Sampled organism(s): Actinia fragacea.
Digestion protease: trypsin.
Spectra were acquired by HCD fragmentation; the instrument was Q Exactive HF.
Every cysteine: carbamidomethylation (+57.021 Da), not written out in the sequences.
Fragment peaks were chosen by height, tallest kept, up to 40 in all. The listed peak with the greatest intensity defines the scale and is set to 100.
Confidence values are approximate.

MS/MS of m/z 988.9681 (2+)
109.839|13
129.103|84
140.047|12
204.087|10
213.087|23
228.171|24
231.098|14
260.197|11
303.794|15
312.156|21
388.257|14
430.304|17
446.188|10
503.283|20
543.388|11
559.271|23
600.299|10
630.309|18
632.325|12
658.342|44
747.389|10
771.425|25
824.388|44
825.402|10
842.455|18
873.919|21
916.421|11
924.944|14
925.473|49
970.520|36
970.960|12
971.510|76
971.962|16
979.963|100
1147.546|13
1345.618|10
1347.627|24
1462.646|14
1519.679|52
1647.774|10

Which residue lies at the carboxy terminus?
K = lysine.

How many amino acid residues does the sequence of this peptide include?
A total of 17 residues.

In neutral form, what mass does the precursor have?
That works out to 1975.922 Da: (m/z − 1.00728) × 2.

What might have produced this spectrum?
ETVKGDAEEEEKEDQLK
How sure: near certain

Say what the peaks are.
y2 (260.197), y3 (388.257), y4 (503.283), y5 (632.325), y9 (1147.546), y11 (1347.627), y12 (1462.646), y13 (1519.679), y14 (1647.774), y14++ (824.388), y15++ (873.919), b2 (231.098), b6 (630.309), b12 (1345.618), y1-H2O (129.103), b2-H2O (213.087), b3-H2O (312.156), prec-H2O++ (979.963), int VK (228.171)

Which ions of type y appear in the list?
y2, y3, y4, y5, y9, y11, y12, y13, y14 and y15.